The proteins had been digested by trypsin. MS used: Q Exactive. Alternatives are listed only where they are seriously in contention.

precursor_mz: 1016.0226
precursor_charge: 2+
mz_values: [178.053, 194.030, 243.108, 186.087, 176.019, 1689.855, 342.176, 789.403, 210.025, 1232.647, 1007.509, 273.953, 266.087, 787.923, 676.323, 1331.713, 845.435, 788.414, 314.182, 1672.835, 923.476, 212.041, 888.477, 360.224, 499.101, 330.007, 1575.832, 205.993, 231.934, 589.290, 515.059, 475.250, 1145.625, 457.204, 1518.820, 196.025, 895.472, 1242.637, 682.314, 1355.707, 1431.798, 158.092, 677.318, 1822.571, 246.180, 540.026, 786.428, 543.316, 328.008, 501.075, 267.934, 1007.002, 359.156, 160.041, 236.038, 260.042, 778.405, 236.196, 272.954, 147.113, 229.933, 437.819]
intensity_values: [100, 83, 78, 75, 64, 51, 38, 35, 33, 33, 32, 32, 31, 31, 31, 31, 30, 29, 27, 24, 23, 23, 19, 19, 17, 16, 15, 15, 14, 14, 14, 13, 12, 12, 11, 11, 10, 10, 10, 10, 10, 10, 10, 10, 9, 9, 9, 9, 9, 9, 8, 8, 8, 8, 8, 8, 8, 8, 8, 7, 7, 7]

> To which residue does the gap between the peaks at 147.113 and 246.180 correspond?
The distance between the peaks is 99.067, which fits the residue mass of valine (V), 99.068.

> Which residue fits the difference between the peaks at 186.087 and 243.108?
The peaks are 57.021 apart, matching glycine (G) with residue mass 57.021.

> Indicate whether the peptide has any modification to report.
Yes, report deamidation on N5.

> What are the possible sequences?
* NAGVN[Deamidated]GSVVSEKVLSNDNVK, fairly confident

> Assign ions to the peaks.
mz,ion
147.11,y1
158.09,a2
186.09,b2
243.11,b3
246.18,y2
314.18,a4
342.18,b4
359.16,VN[Deamidated]GS internal
360.22,y3
457.20,b5
475.25,y4
589.29,y5
676.32,y6
682.31,b8-H2O
787.92,y15++
789.40,y7
845.44,y16++
888.48,y8
923.48,y18++
1007.00,precursor-H2O++
1007.51,precursor-NH3++
1145.63,y10
1232.65,y11
1242.64,b13
1331.71,y12
1355.71,b14
1672.84,y16-NH3
1689.86,y16

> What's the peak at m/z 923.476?
The signal at m/z 923.476 corresponds to y18++, namely the last 18 residues (GVNGSVVSEKVLSNDNVK), charge 2+.

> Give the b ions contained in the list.
b2, b3, b4, b5, b13 and b14.

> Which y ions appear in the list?
y1, y2, y3, y4, y5, y6, y7, y8, y10, y11, y12, y15, y16 and y18.

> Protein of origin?
Chaperonin 60 subunit beta 1, chloroplastic (CPN60B1, P21240), residues 513 to 532.